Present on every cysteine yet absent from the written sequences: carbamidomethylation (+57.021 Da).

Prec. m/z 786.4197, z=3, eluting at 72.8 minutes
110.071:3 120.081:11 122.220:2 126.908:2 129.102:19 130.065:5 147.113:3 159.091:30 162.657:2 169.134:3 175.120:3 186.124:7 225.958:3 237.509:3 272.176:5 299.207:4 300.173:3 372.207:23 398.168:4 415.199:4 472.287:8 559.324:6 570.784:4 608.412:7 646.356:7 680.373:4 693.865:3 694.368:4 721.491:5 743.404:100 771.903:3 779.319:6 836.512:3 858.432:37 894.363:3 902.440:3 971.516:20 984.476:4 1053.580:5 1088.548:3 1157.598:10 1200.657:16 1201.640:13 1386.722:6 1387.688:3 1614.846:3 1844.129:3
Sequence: LGKPVLLDCGFWLDPSSPLSR
Confidence in the match: secure
Also possible: none in contention
Formula: C108H169N27O30S
Precursor mass error: +5.2 ppm
Share of listed intensity explained: 78%
Backbone bonds with an ion: 13 of 20
Residues whose order the peaks leave open: L1-K3, P4-L6, C9-G10, P18-S20
Assigned peaks: y(1) (175.120); y(4) (472.287); y(5) (559.324); y(6) (646.356); y(7) (743.404); y(7)²⁺ (372.207); y(8) (858.432); y(9) (971.516); y(10) (1157.598); b(3) (299.207); b(6) (608.412); b(7) (721.491); b(8) (836.512); b(10) (1053.580); b(11) (1200.657); b(12) (1386.722); b(12)²⁺ (693.865); b(14) (1614.846); y(10)-NH3²⁺ (570.784); internal GK (186.124); internal WL-CO (272.176); internal WL (300.173); internal WLD (415.199); imm. F (120.081); imm. W (159.091); b(12)²⁺+i (694.368)

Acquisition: Origin (species): Scophthalmus maximus. Recorded for this sample: material: liver lipid droplets; time: 48 hours post-injection; treatment: PBS injection (control). Digested with trypsin. Acquisition: HCD on Q Exactive HF.